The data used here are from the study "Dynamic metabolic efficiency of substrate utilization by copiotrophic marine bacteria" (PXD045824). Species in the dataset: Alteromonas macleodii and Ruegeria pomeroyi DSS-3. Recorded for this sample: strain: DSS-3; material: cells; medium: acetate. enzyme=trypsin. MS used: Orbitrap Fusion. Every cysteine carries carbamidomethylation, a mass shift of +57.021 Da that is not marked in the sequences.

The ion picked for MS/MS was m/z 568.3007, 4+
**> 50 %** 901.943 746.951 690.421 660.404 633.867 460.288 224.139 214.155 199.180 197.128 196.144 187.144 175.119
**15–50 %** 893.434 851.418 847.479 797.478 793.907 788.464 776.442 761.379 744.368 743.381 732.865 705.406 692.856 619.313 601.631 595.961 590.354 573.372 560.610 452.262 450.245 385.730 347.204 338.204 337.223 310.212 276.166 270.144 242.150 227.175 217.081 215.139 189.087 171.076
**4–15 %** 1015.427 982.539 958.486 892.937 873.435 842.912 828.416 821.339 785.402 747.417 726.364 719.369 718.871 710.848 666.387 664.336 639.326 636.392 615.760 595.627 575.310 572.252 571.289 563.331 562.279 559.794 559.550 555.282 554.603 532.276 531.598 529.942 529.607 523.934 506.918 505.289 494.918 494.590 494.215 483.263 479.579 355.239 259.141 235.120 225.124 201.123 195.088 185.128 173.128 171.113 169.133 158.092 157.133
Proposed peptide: QLLITDTTMRDGHQSLLATR (very strong)
PTMs: none; Elemental formula: C95H164N30O32S; Monoisotopic mass: 2269.1849 Da; Error: -4.9 ppm; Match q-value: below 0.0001; Protein: Pyruvate carboxylase (pyc, Q5LU87); Taxon: Ruegeria pomeroyi; Precursor neutral mass: 2269.174 Da; Order not fixed by the main ion series: Q1-L2, M9-D11, G12-H13
Explained peaks: 157.133 [int(LA-CO)], 158.092 [y1-NH3], 173.128 [int(SL-CO)], 175.119 [y1], 185.128 [int(LA)], 187.144 [int(IT-CO)], 189.087 [int(TD-CO)], 195.088 [int(GH)], 197.128 [int(IT-H2O)], 199.180 [int(LL-CO)], 201.123 [int(SL)], 214.155 [a2], 215.139 [int(IT)], 217.081 [int(TD)], 224.139 [b2-H2O], 225.124 [b2-NH3], 227.175 [int(LL)], 242.150 [b2], 259.141 [y2-NH3], 276.166 [y2], 337.223 [b3-H2O], 338.204 [b3-NH3], 347.204 [y3], 385.730 [y7-H2O^2], 460.288 [y4], 483.263 [y9-NH3^2], 494.918 [b13^3], 529.607 [y14^3], 529.942 [y14^3 13C], 573.372 [y5], 601.631 [y16^3], 639.326 [y17^3], 660.404 [y6], 664.336 [b12-H2O^2], 666.387 [b6-H2O], 692.856 [y12^2], 732.865 [b13-H2O^2], 743.381 [y13^2], 788.464 [y7], 793.907 [y14^2], 842.912 [y15-NH3^2], 851.418 [y15^2], 892.937 [y16-H2O^2], 893.434 [y16-NH3^2], 901.943 [y16^2], 958.486 [y17^2], 982.539 [y9]